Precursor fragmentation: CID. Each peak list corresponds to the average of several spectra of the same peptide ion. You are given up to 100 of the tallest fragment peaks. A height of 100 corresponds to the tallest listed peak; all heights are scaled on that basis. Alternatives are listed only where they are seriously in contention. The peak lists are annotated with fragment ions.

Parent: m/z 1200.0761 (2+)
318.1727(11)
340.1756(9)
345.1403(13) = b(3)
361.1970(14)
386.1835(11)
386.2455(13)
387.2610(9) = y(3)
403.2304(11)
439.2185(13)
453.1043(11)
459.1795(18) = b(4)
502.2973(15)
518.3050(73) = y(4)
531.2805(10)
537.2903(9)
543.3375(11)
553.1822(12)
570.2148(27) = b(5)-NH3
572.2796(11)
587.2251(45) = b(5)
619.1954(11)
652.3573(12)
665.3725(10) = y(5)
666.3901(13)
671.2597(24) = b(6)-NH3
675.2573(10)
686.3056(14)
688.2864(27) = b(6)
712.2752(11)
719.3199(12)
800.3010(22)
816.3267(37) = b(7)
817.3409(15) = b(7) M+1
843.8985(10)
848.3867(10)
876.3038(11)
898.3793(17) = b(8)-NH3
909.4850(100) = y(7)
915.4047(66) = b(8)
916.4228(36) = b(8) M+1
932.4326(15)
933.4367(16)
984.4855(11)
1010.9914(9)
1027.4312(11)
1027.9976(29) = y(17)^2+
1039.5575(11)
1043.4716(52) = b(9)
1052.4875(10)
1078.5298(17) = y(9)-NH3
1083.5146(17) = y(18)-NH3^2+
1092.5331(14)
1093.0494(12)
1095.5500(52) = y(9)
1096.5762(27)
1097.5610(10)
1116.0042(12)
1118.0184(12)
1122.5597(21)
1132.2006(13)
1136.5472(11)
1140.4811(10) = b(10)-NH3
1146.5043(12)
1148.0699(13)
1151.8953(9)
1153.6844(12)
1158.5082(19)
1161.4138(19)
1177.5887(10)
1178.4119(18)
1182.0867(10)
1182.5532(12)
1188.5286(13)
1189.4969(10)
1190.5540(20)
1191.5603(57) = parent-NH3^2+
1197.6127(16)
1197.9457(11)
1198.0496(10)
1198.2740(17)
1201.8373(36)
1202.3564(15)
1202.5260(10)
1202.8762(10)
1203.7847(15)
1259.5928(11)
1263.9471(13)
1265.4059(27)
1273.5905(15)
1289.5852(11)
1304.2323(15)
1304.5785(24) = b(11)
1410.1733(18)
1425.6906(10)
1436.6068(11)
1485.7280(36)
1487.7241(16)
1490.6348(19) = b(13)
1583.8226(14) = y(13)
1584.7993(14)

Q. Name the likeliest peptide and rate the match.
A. DTQNQTQVQNFGEPFFMVIR [99%]

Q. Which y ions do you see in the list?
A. y3, y4, y5, y7, y9, y13 and y17.

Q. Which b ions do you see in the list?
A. b3, b4, b5, b6, b7, b8, b9, b11 and b13.

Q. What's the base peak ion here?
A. mz=909.4850; ion=y(7); description=the last 7 residues (PFFMVIR), charge 1+

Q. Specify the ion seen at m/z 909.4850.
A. The peak at m/z 909.4850 comes from y(7), that is, the last 7 residues (PFFMVIR), charge 1+.